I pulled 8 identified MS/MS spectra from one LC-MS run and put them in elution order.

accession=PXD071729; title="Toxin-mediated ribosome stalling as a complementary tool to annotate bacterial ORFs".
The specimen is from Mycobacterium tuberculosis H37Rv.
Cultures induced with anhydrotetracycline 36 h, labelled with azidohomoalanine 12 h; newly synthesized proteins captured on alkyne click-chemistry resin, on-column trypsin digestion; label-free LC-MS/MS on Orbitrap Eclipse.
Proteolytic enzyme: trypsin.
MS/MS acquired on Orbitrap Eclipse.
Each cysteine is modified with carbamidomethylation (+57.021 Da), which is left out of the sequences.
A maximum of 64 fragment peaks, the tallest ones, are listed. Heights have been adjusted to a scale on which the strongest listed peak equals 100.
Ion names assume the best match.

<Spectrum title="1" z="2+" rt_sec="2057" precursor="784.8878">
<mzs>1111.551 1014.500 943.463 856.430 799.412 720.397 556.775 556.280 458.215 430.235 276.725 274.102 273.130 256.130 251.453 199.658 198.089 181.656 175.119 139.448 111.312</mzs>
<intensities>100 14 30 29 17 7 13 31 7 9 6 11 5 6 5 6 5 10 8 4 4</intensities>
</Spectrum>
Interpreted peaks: 175.119 y1 +R, 799.412 y8, 856.430 y9 +G, 943.463 y10 +S, 1014.500 y11 +A, 1111.551 y12 +P, 556.280 y12^2+, 256.130 internal-PAS, 274.102 internal-SGE
Best match: LASGEPASGPASNSPAR (prob. 90%)
Theoretical neutral mass: 1567.7590 Da; Residues the ladder does not order: L1-E5, P10-A16

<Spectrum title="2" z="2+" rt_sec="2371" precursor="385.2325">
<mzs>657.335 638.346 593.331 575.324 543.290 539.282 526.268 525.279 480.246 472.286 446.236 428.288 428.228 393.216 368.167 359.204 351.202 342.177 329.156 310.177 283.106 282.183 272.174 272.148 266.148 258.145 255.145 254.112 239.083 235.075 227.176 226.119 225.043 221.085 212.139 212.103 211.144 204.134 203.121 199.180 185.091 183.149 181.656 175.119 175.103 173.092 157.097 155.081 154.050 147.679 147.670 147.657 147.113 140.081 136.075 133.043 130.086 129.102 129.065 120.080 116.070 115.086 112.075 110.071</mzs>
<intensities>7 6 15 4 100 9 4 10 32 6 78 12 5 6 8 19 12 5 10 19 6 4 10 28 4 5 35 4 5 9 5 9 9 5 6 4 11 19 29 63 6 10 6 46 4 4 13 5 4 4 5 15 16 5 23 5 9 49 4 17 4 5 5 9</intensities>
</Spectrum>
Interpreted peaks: 175.119 y1 +R, 272.174 y2 +P, 359.204 y3 +S, 446.236 y4 +S, 543.290 y5 +P, 272.148 y5^2+, 227.176 b2 +LL, 255.145 y2-17, 342.177 y3-17, 428.228 y4-18, 525.279 y5-18, 526.268 y5-17, 199.180 a2, 157.097 internal-PS-28, 183.149 internal-LP-28, 185.091 internal-PS, 211.144 internal-LP
Best match: LLPSSPR (prob. 99%)
Theoretical neutral mass: 768.4494 Da; Residues the ladder does not order: none

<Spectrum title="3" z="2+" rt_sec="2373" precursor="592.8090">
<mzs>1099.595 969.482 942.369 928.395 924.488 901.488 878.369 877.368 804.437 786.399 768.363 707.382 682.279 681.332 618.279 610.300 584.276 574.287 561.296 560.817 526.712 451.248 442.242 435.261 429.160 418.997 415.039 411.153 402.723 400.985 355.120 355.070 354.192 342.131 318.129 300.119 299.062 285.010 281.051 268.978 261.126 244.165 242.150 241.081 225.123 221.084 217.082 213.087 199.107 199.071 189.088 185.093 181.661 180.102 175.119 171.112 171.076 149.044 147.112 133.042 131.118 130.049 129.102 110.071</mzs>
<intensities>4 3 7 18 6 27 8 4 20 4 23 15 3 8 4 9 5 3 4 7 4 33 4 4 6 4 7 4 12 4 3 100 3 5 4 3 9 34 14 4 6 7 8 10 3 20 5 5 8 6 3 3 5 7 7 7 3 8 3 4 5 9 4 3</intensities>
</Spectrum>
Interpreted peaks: 147.112 y1 +K, 584.276 y5, 924.488 y8 +LQV, 261.126 b2 +LM(+15.99), 129.102 y1-18, 110.071 H immonium
Best match: LM(+15.99)LQVHNEGK (prob. 90%)
Theoretical neutral mass: 1183.6019 Da; Residues the ladder does not order: L1-M2, L3-V5, H6-G9

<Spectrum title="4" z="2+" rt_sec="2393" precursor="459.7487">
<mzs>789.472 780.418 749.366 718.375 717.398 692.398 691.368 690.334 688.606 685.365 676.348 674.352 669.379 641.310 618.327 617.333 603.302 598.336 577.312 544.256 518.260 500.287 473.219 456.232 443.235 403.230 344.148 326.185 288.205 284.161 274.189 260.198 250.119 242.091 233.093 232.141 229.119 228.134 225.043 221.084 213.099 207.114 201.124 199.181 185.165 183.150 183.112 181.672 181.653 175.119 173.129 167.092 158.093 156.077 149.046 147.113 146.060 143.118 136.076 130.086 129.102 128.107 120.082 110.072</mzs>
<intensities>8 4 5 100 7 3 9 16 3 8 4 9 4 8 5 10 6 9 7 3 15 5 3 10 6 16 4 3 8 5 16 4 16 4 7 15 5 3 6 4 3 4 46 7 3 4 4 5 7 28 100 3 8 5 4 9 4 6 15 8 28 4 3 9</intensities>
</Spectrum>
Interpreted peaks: 175.119 y1 +R, 274.189 y2 +V, 403.230 y3 +E, 518.260 y4 +D, 617.333 y5 +V, 718.375 y6 +T, 201.124 b2 +TV, 158.093 y1-17, 183.112 b2-18, 284.161 b3-18, 173.129 a2, 229.119 internal-EV, 344.148 internal-VDE
Best match: TVTVDEVR (prob. 99%)
Theoretical neutral mass: 917.4818 Da; Residues the ladder does not order: T1-V2

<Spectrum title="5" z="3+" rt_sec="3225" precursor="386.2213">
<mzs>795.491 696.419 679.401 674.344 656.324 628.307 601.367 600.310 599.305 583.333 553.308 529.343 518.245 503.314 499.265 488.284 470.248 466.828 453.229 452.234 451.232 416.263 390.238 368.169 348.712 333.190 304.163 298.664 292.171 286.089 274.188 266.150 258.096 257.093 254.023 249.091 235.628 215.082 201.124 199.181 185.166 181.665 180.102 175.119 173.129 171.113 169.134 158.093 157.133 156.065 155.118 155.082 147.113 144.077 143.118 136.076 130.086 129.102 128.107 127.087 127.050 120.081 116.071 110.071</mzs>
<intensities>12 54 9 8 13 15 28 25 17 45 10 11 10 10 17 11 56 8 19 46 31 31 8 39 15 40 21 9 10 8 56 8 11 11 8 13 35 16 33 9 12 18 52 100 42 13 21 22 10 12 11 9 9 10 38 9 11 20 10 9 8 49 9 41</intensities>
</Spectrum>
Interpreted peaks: 175.119 y1 +R, 333.190 y3 +GT, 470.248 y4 +H, 235.628 y4^2+, 583.333 y5 +L, 292.171 y5^2+, 696.419 y6 +L, 348.712 y6^2+, 795.491 y7 +V, 158.093 y1-17, 452.234 y4-18, 679.401 y6-17, 110.071 H immonium
Best match: LM(+15.99)TVLLHGTR (prob. 99%)
Theoretical neutral mass: 1155.6434 Da; Residues the ladder does not order: L1-T3, G8-T9

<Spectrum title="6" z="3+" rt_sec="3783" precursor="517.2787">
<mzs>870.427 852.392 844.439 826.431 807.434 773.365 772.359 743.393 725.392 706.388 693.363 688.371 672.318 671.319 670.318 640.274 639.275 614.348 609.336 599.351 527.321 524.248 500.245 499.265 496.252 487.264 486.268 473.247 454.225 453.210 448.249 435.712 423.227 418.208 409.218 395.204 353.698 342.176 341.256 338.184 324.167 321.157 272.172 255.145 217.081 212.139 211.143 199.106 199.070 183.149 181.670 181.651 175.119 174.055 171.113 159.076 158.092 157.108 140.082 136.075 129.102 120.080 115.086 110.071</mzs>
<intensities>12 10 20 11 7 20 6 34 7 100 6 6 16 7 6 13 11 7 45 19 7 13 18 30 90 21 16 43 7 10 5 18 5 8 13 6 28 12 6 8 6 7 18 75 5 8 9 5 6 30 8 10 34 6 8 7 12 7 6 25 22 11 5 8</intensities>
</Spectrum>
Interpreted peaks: 175.119 y1 +R, 338.184 y2 +Y, 409.218 y3 +A, 496.252 y4 +S, 609.336 y5 +L, 706.388 y6 +P, 353.698 y6^2+, 807.434 y7 +T, 341.256 b3 +KVL, 527.321 b5 +AD, 614.348 b6 +S, 743.393 b7 +E, 844.439 b8 +T, 688.371 b13^2+, 157.108 y1-18, 158.092 y1-17, 321.157 y2-17, 211.143 b2-17, 725.392 b7-18, 826.431 b8-18, 159.076 internal-SA, 171.113 internal-TP-28, 199.070 internal-SE-18, 199.106 internal-TP, 217.081 internal-SE, 136.075 Y immonium
Best match: KVLADSETPLSAYR (prob. 99%)
Theoretical neutral mass: 1548.8148 Da; Residues the ladder does not order: K1-L3, A4-D5
Likely also present: YPTFEGYR [z=2] - 395.204 y3, 524.248 y4, 671.319 y5, 772.359 y6

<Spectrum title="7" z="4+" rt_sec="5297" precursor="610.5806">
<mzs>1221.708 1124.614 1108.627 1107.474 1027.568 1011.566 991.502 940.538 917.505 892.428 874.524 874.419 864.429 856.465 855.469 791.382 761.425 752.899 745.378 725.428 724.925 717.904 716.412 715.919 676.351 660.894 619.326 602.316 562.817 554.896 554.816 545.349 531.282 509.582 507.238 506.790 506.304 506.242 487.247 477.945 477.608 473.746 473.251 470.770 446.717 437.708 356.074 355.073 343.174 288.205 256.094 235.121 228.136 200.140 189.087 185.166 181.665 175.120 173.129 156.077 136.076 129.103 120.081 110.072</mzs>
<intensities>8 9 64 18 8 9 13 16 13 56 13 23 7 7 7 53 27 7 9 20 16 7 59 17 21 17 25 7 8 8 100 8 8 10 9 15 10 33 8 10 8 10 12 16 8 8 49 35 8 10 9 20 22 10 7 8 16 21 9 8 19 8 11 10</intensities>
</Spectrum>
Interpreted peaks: 175.120 y1 +R, 545.349 y4 +EIK, 761.425 y6 +TD, 1011.566 y8 +HI, 1108.627 y9 +P, 554.816 y9^2+, 1221.708 y10 +I, 660.894 y11^2+ +V, 724.925 y12^2+ +Q, 343.174 b3 +RGE, 506.242 b4 +Y, 619.326 b5 +L, 676.351 b6 +G, 791.382 b7 +D, 892.428 b8 +T, 446.717 b8^2+, 991.502 b9 +V, 200.140 y3-17^2+, 715.919 y12-18^2+, 716.412 y12-17^2+, 874.419 b8-18, 437.708 b8-18^2+, 487.247 b9-18^2+, 864.429 a8, 228.136 internal-VQ, 235.121 internal-PH, 110.072 H immonium, 136.076 Y immonium, 725.428 y12^2+ M+1
Best match: RGEYLGDTVQVIPHITDEIKR (prob. 99%)
Theoretical neutral mass: 2438.2918 Da; Residues the ladder does not order: R1-E3, H14-I15, T16-D17, E18-K20

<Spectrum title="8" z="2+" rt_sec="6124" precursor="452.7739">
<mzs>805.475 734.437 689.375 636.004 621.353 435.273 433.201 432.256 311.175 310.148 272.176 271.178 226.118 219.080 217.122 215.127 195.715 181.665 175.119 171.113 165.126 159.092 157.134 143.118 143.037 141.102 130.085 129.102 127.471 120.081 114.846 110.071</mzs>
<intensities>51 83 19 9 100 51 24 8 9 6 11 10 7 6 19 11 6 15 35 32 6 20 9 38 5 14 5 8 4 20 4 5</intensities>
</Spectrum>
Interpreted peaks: 175.119 y1 +R, 435.273 y3 +FI, 621.353 y4 +W, 734.437 y5 +L, 805.475 y6 +A, 171.113 b2 +VA, 271.178 y2-17, 143.118 a2, 120.081 F immonium, 159.092 W immonium
Best match: VALWFIR (prob. 99%)
Theoretical neutral mass: 903.5331 Da; Residues the ladder does not order: F5-I6